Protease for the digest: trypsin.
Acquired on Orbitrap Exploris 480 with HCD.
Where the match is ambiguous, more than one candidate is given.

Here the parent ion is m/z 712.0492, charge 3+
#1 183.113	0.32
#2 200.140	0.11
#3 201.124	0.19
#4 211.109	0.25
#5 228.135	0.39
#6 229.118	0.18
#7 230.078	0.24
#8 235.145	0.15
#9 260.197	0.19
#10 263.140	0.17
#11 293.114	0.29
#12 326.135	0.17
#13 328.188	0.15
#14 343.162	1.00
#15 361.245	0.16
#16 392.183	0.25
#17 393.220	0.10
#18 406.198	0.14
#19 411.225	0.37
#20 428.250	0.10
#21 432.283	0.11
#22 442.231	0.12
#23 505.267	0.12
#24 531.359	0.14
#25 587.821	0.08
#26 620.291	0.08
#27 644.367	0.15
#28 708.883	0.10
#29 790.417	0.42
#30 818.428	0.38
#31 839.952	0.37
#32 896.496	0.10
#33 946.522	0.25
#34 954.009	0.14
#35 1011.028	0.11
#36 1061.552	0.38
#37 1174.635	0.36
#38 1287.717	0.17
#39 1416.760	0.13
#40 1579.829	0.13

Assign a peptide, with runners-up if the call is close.
LNDIVYEILDKGDDVATLK
Certainty: high

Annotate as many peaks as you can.
200.140 is a2+, 201.124 is internal DI-CO, 211.109 is b2-NH3+, 228.135 is b2+, 229.118 is internal DI, 230.078 is internal ND, 235.145 is internal VY-CO, 260.197 is y2+, 263.140 is internal VY, 293.114 is internal YE, 326.135 is b3-NH3+, 328.188 is internal DIV, 343.162 is b3+, 361.245 is y3+, 392.183 is internal VYE, 406.198 is internal YEI, 432.283 is y4+, 442.231 is internal NDIV, 505.267 is internal IVYE, 587.821 is y11++, 644.367 is y12++, 708.883 is y13++, 790.417 is y14++, 818.428 is y8+, 839.952 is y15++, 896.496 is y16++, 946.522 is y9+, 954.009 is y17++, 1011.028 is y18++, 1061.552 is y10+, 1174.635 is y11+, 1287.717 is y12+, 1416.760 is y13+, 1579.829 is y14+

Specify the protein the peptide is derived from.
N-acetylneuraminate lyase (A0A8R2R4A2), residues 269 to 287 (not unique: other genes encoding it, 1).

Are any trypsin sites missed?
1 left uncut: after K11.